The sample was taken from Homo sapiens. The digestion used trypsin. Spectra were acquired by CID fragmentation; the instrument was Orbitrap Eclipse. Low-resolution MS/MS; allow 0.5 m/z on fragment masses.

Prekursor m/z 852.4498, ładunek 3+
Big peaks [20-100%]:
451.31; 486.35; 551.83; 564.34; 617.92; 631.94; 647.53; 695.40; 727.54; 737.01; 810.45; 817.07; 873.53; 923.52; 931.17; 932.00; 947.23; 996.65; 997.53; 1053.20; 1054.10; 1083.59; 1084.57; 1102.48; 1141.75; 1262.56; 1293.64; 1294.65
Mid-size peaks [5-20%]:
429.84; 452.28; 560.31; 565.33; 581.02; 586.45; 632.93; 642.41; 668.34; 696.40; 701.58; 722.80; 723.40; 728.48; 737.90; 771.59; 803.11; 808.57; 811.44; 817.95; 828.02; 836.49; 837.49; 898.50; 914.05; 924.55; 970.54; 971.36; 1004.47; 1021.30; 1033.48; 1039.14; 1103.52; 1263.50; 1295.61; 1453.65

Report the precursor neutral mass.
The calculation (m/z − 1.00728) × 3 returns 2554.328 Da.

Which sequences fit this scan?
[TMTpro]-SLHSELMC[Carbamidomethyl]PIC[Carbamidomethyl]LDMLK[TMTpro] [confident]

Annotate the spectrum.
429.84 → b5++
451.31 → y1
452.28 → y1 isotope
486.35 → b6++
551.83 → b7++
564.34 → y2
565.33 → y2 isotope
631.94 → b8++
642.41 → b3
647.53 → y8++
695.40 → y3
696.40 → y3 isotope
727.54 → y9++
737.01 → b10++
810.45 → y4
811.44 → y4 isotope
817.07 → b11++
873.53 → b12++
914.05 → y12++
923.52 → y5
924.55 → y5 isotope
931.17 → b13++
971.36 → b6
996.65 → b14++
1053.20 → b15++
1083.59 → y6
1102.48 → b7
1103.52 → b7 isotope
1262.56 → b8
1263.50 → b8 isotope
1293.64 → y8
1294.65 → y8 isotope
1453.65 → y9